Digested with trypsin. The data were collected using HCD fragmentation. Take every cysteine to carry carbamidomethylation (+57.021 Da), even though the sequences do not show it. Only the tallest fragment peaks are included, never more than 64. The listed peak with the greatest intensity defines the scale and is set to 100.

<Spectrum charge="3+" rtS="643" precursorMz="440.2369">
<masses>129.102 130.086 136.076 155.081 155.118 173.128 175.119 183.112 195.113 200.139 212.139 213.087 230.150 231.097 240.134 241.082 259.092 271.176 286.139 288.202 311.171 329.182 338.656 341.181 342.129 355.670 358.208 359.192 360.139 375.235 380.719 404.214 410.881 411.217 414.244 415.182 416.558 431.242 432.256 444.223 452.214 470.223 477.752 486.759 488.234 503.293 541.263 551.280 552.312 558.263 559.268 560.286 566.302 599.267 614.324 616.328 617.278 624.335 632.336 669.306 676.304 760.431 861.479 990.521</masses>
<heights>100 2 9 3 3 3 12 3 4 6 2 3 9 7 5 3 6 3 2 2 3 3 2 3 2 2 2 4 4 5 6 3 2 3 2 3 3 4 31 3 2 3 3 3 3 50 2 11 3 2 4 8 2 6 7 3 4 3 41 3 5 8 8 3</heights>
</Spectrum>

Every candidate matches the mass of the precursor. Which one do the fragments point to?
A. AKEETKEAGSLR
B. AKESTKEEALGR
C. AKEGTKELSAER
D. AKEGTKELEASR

A; AKEETKEAGSLR. For the b and y ions, the match counts are 17 for A, 6 for B, 6 for C and 6 for D.

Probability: 99%
Peak labels: 175.119 is y1, 288.202 is y2, 375.235 is y3, 432.256 is y4, 503.293 is y5, 632.336 is y6, 760.431 is y7, 380.719 is y7^2, 861.479 is y8, 431.242 is y8^2, 990.521 is y9, 560.286 is y10^2, 624.335 is y11^2, 416.558 is y11^3, 200.139 is b2, 329.182 is b3, 559.268 is b5, 444.223 is b8^2, 271.176 is y2-NH3, 358.208 is y3-NH3, 414.244 is y4-H2O, 614.324 is y6-H2O, 486.759 is y9-H2O^2, 551.280 is y10-H2O^2, 183.112 is b2-NH3, 311.171 is b3-H2O, 541.263 is b5-H2O, 212.139 is internal-TK-H2O, 213.087 is internal-ET-H2O, 230.150 is internal-TK, 231.097 is internal-ET, 241.082 is internal-EE-H2O, 259.092 is internal-EE, 341.181 is internal-ETK-H2O, 342.129 is internal-EET-H2O, 359.192 is internal-ETK, 360.139 is internal-EET, 488.234 is internal-KEET